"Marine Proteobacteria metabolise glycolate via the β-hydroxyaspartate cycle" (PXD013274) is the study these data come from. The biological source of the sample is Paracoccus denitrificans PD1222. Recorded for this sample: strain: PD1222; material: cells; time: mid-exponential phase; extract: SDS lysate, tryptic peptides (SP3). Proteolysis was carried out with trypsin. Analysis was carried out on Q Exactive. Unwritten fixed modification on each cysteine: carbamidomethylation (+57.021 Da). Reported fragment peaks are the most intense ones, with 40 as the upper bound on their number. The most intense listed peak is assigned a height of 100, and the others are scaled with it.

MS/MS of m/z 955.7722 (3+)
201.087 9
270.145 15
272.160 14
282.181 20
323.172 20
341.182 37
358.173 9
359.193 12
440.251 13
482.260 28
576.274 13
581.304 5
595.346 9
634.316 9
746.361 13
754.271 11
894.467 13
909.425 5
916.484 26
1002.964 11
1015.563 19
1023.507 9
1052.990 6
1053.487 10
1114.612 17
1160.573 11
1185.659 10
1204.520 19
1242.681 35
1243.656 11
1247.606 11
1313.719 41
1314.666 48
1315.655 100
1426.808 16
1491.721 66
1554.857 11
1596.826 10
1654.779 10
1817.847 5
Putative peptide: AVTSVDGMTADYYPFSHEFLGETATR
How sure: very likely
Also possible: none in contention
Formula: C127H185N31O43S
Theoretical neutral mass: 2864.2963 Da
Precursor mass error: -0.5 ppm
Matched intensity: 35%
Cleavages seen: 12 of 25
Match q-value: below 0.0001
Species: Paracoccus denitrificans
Fragment ions:
1491.721: y13
341.182: b4-H2O
1204.520: y21²⁺
272.160: b3
746.361: y13²⁺
440.251: b5-H2O
894.467: y8
359.193: b4
1247.606: y11
1160.573: y10
1053.487: y18²⁺ 13C
1654.779: y14
634.316: y6
1023.507: y9
1052.990: y18²⁺
909.425: y15²⁺
1817.847: y15